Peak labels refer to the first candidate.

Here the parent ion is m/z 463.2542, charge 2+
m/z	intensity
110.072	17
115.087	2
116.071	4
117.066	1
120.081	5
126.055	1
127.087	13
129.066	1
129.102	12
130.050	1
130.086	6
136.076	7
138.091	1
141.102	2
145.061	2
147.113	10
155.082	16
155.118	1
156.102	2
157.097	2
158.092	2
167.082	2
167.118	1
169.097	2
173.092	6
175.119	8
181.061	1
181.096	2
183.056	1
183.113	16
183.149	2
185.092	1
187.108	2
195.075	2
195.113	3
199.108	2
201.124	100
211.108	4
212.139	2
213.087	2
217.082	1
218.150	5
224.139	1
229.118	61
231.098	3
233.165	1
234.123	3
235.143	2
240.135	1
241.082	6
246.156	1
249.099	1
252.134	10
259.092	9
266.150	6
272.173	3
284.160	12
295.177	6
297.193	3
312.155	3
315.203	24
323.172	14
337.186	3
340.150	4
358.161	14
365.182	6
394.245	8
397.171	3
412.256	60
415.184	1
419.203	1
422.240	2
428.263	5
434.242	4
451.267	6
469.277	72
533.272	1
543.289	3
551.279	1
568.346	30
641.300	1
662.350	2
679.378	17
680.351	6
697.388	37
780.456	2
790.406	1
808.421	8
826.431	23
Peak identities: internal GP-CO (127.09), y1-H2O (129.10), y1-NH3 (130.09), internal PA-CO (141.10), y1 (147.11), internal GP (155.08), internal VG (157.10), internal PP-CO (167.12), internal PA (169.10), internal PP (195.11), a2 (201.12), b2-H2O (211.11), y2 (218.15), b2 (229.12), internal EE-CO (231.10), y5++ (235.14), internal EE-H2O (241.08), internal GPP (252.13), internal EE (259.09), internal PPA (266.15), y3-H2O (297.19), y3 (315.20), internal GPPA (323.17), b3-H2O (340.15), b3 (358.16), y4-H2O (394.25), y4 (412.26), internal EEVG (415.18), y5 (469.28), y6 (568.35), y7-H2O (679.38), y7 (697.39), y8-H2O (808.42), y8 (826.43)
Top hit: VEEVGPPAK
P(correct): 99%
Also possible: none found
PTMs: none
Chemical formula: C41H68N10O14
Monoisotopic mass: 924.4916 Da
Backbone bonds with an ion: 8 of 8
Neutral mass: 924.494 Da

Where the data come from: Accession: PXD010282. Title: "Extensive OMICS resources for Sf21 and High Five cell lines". Organisms in this study: Spodoptera frugiperda and Trichoplusia ni. Enzyme used for proteolysis: trypsin. Where isotope peaks gave a fragment's charge, it was converted to its singly charged m/z.